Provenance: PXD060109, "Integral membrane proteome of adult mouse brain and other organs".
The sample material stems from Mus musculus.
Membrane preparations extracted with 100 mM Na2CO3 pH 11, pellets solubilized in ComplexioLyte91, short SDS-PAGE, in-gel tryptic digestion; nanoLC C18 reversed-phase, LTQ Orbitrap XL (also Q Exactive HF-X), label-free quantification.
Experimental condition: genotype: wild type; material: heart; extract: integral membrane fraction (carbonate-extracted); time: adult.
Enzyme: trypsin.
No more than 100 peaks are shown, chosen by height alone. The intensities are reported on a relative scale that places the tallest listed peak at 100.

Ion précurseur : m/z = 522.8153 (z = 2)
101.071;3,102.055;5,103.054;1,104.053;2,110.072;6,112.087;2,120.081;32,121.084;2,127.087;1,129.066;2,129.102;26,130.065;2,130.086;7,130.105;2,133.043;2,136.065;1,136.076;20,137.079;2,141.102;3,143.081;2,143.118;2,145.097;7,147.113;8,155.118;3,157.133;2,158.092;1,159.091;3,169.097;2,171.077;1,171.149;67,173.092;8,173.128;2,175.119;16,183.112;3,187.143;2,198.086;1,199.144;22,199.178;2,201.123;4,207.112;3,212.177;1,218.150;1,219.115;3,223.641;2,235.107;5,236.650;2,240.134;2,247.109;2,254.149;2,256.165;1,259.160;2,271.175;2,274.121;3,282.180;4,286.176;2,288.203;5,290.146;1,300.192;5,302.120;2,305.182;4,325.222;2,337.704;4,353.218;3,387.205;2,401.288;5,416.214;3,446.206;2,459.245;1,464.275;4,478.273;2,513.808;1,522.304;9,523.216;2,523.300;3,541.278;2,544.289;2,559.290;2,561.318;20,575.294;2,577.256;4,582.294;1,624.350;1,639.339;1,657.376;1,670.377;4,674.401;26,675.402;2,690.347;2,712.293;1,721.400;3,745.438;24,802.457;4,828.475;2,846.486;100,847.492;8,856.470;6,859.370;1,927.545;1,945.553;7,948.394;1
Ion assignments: 112.087: R-NH3 immonium; 133.043: C(cam) immonium; 145.097: int TA-CO; 158.092: y1-NH3; 171.149: a2; 173.092: int TA; 173.128: int VT-CO; 175.119: y1; 183.112: int VT-H2O; 199.144: b2; 201.123: int VT; 271.175: y2-NH3; 274.121: int LC[Carbamidomethyl]; 282.180: b3-H2O; 286.176: int TAL; 288.203: y2; 300.192: b3; 337.704: y5²⁺; 353.218: b4-H2O; 387.205: int LC[Carbamidomethyl]L; 401.288: y3; 446.206: int TALC[Carbamidomethyl]; 464.275: y8-H2O²⁺; 513.808: precursor-H2O²⁺; 544.289: y4-NH3; 561.318: y4; 657.376: y5-NH3; 674.401: y5; 675.402: y5 13C; 745.438: y6; 828.475: y7-H2O; 846.486: y7; 847.492: y7 13C; 927.545: y8-H2O; 945.553: y8
Possible peptides: {"VVTALC[Carbamidomethyl]LLR": "very strong"}
Chemical formula: C46H85N13O12S
Calculated monoisotopic mass: 1043.6161 Da
Species: Mus musculus
Measured neutral mass: 1043.616 Da
Residues whose order the peaks leave open: none